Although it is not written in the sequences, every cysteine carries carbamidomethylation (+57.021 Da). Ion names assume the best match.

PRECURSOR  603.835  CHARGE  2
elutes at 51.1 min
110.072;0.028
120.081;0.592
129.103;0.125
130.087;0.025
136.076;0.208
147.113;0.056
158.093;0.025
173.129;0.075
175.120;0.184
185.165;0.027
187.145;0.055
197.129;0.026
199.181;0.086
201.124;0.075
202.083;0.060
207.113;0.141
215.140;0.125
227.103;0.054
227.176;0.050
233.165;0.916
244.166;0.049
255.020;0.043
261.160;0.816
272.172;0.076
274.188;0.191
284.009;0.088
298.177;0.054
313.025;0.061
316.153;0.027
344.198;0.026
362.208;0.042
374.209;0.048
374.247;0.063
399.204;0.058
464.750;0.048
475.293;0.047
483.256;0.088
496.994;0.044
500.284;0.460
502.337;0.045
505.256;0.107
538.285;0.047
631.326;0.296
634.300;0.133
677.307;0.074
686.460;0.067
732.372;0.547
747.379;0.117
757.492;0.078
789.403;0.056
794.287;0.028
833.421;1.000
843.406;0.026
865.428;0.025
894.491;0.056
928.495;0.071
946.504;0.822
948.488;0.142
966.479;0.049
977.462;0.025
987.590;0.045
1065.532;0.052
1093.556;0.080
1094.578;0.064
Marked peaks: [(175.12, "y1+"), (274.19, "y2+"), (500.28, "y4+"), (631.33, "y5+"), (732.37, "y6+"), (833.42, "y7+"), (946.50, "y8+"), (261.16, "b2+"), (374.25, "b3+"), (475.29, "b4+"), (158.09, "y1-NH3+"), (483.26, "y4-NH3+"), (928.50, "y8-H2O+"), (464.75, "y8-H2O++"), (538.29, "y9-H2O++"), (233.17, "a2+"), (187.15, "internal-LT-CO"), (197.13, "internal-LT-H2O"), (215.14, "internal-LT"), (227.10, "internal-PE"), (344.20, "internal-FLT-H2O"), (362.21, "internal-FLT"), (120.08, "Imm-F")]
Peptide call: LFLTTMPEVR
Confidence in the match: almost certain, 99%
Molecular formula: C55H91N13O15S
Cleavages seen: 7 of 9
Species: Homo sapiens

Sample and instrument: The biological source of the sample is Homo sapiens. The fragments were produced by HCD.